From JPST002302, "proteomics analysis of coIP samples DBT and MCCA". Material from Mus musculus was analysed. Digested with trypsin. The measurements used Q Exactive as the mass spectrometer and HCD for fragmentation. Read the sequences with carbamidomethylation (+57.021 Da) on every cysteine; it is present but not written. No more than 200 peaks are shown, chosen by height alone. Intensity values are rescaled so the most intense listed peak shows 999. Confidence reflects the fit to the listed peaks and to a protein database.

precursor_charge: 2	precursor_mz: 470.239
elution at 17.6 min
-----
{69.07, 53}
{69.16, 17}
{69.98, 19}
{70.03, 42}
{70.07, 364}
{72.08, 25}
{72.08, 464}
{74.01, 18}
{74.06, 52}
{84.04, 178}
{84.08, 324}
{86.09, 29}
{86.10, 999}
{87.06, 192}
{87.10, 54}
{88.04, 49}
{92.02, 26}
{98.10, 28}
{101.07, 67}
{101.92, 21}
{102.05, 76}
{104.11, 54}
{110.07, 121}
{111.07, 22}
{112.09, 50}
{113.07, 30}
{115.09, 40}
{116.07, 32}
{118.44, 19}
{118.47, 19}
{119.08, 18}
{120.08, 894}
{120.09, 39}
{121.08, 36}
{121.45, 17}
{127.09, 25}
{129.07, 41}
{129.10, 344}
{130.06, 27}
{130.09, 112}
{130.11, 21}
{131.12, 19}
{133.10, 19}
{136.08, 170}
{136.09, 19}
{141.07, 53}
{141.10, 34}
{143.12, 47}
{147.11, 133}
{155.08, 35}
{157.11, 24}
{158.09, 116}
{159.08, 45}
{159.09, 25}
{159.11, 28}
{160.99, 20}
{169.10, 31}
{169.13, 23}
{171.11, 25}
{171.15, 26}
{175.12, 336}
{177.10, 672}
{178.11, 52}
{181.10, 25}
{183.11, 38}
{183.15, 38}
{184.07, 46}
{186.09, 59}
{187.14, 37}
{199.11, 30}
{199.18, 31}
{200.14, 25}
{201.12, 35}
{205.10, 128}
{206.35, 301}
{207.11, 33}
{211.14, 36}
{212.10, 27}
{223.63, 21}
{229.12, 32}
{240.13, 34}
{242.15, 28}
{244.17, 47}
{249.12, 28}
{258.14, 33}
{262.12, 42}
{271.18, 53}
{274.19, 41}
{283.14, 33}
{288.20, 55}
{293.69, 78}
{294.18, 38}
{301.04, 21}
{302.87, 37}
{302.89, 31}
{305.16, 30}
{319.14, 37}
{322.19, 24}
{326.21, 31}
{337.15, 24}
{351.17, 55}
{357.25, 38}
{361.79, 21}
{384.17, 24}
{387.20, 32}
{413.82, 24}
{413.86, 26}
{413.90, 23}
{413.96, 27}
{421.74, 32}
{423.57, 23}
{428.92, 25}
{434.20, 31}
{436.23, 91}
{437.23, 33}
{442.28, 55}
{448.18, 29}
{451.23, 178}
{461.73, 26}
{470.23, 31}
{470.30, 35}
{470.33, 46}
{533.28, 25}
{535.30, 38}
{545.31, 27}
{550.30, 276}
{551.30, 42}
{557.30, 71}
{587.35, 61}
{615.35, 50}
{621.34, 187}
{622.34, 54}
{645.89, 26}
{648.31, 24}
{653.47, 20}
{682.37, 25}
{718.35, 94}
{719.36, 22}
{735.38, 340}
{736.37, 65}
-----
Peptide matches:
  GFNAVM(+31.99)IR, good, 90%
Modifications: dioxidation on M6
Formula: C40H66N12O12S
Intensity explained: 51%
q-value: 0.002
Protein: Mitochondrial carnitine/acylcarnitine carrier protein (Slc25a20, Q9Z2Z6)
Residues: 268-275
Taxon: Mus musculus
Annotation: 72.08: Imm-V, 86.10: Imm-L/I, 87.06: Imm-N, 87.10: Imm-L/I isotope, 112.09: Imm-R-17, 120.08: Imm-F, 121.08: Imm-F isotope, 143.12: int(AV-28), 157.11: y1-18, 158.09: y1-17, 171.11: int(AV), 175.12: y1, 177.10: a2, 178.11: a2 isotope, 186.09: int(NA), 205.10: b2, 262.12: int(FN), 271.18: y2-17, 288.20: y2, 319.14: b3, 434.20: y3-17, 448.18: int(NAVM(+31.99)), 451.23: y3, 461.73: p-17^2, 550.30: y4, 551.30: y4 isotope, 621.34: y5, 622.34: y5 isotope, 718.35: y6-17, 719.36: y6-17 isotope, 735.38: y6